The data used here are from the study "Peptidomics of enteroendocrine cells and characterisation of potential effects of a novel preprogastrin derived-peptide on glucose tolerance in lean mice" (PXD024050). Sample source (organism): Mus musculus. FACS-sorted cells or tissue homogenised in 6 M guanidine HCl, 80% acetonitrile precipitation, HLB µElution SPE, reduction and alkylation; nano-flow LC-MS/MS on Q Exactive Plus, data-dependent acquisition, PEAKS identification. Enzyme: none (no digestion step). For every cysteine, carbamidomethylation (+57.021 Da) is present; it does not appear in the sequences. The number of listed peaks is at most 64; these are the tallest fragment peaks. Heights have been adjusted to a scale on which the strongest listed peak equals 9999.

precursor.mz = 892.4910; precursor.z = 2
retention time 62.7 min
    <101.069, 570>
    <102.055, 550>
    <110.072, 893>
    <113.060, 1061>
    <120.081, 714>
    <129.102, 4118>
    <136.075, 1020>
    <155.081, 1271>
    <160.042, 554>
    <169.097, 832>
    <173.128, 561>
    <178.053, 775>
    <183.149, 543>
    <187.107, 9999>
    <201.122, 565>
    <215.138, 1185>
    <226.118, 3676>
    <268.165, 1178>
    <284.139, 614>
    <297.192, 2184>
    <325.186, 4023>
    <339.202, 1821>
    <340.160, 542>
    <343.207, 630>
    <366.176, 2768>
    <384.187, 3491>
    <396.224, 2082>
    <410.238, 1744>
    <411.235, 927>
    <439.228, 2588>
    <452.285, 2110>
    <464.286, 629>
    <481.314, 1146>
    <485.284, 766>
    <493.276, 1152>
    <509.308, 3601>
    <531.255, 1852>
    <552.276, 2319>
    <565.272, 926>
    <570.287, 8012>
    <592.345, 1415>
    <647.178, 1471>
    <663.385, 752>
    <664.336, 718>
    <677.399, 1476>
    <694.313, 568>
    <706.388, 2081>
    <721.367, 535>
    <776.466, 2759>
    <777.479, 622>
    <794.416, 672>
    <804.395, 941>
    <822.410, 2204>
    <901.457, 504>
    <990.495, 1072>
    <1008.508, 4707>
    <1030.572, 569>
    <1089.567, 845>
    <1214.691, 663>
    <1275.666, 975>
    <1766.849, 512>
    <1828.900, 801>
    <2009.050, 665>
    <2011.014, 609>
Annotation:
* 187.11 = y2
* 570.29 = y7
* 1008.51 = y13
* 1275.67 = y16
* 339.20 = b4
* 410.24 = b5
* 509.31 = b6
* 677.40 = b8
* 776.47 = b9
* 1214.69 = b15
* 169.10 = y2-H2O
* 552.28 = y7-H2O
* 990.50 = y13-H2O
* 1089.57 = y14-H2O
* 481.31 = a6
* 226.12 = int(PGA)
* 268.17 = int(LPG)
* 325.19 = int(PGAV)
* 340.16 = int(PGAGG)
* 384.19 = int(PGAGT)
* 439.23 = int(PGAGGV)
* 493.28 = int(PGAVPA)
Leading candidate: ALPGAVPAVPGAGGVPGAGTPA
Certainty: 0.90
PTMs: none | Matched intensity: 56% | Backbone bonds with an ion: 7 of 21 | Residues the ladder does not order: A1-G4, P7-A8, P10-V15, P16-T20, P21-A22